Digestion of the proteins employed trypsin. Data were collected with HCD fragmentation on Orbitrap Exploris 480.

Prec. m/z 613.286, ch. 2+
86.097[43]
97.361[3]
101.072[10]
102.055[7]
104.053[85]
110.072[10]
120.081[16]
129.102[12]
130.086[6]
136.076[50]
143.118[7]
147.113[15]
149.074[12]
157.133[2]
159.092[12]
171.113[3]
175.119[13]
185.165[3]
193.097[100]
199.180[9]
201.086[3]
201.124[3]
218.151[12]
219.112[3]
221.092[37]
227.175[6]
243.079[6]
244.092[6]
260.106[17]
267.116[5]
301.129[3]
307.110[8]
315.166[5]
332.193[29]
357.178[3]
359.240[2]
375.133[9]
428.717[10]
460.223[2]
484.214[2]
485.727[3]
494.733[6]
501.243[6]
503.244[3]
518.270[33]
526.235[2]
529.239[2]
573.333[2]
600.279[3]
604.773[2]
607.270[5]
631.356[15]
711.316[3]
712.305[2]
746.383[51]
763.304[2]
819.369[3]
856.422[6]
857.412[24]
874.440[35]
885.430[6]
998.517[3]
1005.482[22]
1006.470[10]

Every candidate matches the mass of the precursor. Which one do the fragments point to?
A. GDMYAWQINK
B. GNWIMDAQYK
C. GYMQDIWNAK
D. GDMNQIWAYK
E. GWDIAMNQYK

Choice C, GYMQDIWNAK. b and y ions matched to peaks: 1 for A, 1 for B, 10 for C, 1 for D and 1 for E.

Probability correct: 99%
Identified fragments: imm L/I 86.097, imm Q 101.072, imm M 104.053, y1-H2O 129.102, y1-NH3 130.086, imm Y 136.076, y1 147.113, imm W 159.092, a2 193.097, y2-NH3 201.124, y2 218.151, b2 221.092, int QD 244.092, int MQ 260.106, int WN 301.129, y3-NH3 315.166, y3 332.193, int QDI 357.178, int MQD 375.133, y7-H2O 2+ 428.717, y8-NH3 2+ 494.733, y4-NH3 501.243, y8 2+ 503.244, y4 518.270, int DIWN 529.239, precursor-NH3 2+ 604.773, y5 631.356, y6 746.383, y7-NH3 857.412, y7 874.440, y8 1005.482